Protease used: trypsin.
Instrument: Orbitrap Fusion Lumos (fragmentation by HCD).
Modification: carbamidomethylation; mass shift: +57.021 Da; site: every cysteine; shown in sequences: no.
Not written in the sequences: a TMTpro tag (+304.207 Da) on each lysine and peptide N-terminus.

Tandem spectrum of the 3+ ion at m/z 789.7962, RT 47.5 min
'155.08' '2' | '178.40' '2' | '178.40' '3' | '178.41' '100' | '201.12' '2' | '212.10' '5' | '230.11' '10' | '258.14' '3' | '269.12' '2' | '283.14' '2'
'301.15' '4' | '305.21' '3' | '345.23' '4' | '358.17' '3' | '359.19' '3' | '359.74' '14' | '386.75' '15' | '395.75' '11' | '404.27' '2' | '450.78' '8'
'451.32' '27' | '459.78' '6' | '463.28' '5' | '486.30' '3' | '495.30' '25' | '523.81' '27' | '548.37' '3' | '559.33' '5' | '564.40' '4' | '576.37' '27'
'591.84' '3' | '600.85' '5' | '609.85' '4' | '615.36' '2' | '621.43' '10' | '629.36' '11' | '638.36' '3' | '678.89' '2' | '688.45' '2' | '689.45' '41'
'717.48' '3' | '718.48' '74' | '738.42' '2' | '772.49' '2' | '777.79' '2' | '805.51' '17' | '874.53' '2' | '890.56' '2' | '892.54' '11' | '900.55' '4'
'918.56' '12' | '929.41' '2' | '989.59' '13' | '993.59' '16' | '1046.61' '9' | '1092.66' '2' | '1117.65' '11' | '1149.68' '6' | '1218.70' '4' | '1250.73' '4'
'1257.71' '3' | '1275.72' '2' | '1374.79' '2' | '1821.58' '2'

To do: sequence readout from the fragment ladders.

With m/z 789.7962 and charge 3+, the precursor has a neutral mass of 2366.367 Da.

From a start of water plus a proton (19.018), the y ions read from the C-terminal end:
y1 451.32: +432.30 = K(+304.21)
y2 564.40: +113.08 = L/I
y3 621.43: +57.03 = G
y4 718.48: +97.05 = P
y5 805.51: +87.03 = S
y6 892.54: +87.03 = S
y7 993.59: +101.05 = T
y8 1092.66: +99.07 = V
y9 1149.68: +57.02 = G
y10 1250.73: +101.05 = T
What is left from the last y ion to MH+: 1116.64 = an unassigned stretch

Series: b; read from: N-terminus; start: a proton (1.007):
b2 463.28: +462.27 = a mass that would fit A + S, or G + T, after taking off the terminal +304.21
b3 576.37: +113.09 = L/I
b4 689.45: +113.08 = L/I
b6 918.56: +229.11 = a mass that would fit Q + T
b7 989.59: +71.03 = A
b8 1046.61: +57.02 = G
b9 1117.65: +71.04 = A
b10 1218.70: +101.05 = T
b11 1275.72: +57.02 = G
b12 1374.79: +99.07 = V

From these steps alone: <gap 462.27>LL<gap 229.11>AGATGVTSSPGLK. I and L are not distinguished.

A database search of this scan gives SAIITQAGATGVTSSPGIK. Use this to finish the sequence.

462.27: [TMTpro]-SA, 462.276 by calculation
229.11: TQ, 229.106 by calculation
Peptide mass: 2366.367 Da (calculated).

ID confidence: high, 99%
Fragment ions: 155.08: PG internal | 201.12: VT internal | 212.10: TQ-H2O internal | 230.11: TQ internal | 258.14: TGV internal | 283.14: TQA-H2O internal | 301.15: TQA internal | 305.21: tag ion | 358.17: TQAG internal | 359.19: TGVT internal | 359.74: y4²⁺ | 451.32: y1 | 463.28: b2 | 548.37: a3 | 564.40: y2 | 576.37: b3 | 621.43: y3 | 689.45: b4 | 718.48: y4 | 772.49: b5-H2O | 805.51: y5 | 874.53: y6-H2O | 890.56: a6 | 892.54: y6 | 900.55: b6-H2O | 918.56: b6 | 989.59: b7 | 993.59: y7 | 1046.61: b8 | 1092.66: y8 | 1117.65: b9 | 1149.68: y9 | 1218.70: b10 | 1250.73: y10 | 1257.71: b11-H2O | 1275.72: b11 | 1374.79: b12